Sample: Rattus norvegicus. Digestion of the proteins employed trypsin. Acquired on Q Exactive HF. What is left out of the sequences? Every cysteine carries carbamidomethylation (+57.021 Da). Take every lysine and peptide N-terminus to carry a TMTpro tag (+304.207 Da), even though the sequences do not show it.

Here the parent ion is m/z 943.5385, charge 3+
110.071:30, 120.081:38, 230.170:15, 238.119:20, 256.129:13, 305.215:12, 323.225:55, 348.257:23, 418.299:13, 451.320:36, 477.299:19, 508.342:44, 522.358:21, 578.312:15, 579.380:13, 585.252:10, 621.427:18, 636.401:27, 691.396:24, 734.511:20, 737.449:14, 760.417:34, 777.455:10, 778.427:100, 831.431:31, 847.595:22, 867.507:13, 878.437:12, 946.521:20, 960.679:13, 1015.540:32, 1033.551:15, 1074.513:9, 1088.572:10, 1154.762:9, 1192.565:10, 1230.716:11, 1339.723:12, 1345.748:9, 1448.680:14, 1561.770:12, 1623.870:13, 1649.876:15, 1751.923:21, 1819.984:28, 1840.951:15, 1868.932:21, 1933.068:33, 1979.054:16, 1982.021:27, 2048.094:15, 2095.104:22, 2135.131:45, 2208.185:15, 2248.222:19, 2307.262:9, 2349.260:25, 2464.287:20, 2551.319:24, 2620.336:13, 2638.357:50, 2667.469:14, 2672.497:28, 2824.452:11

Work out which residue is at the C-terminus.
It is lysine (K).

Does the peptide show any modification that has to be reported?
None to report.

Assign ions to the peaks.
451.320: y1
522.358: y2
621.427: y3
734.511: y4
847.595: y5
960.679: y6
1154.762: y8
418.299: b1
1192.565: b8
1448.680: b10
1561.770: b11
1868.932: b14
1982.021: b15
2095.104: b16
2208.185: b17
2307.262: b18
1840.951: a14
110.071: imm(H)
305.215: tag ion

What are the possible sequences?
ISQAEEDDQQLLGHLLLVAK [very strong, 99%]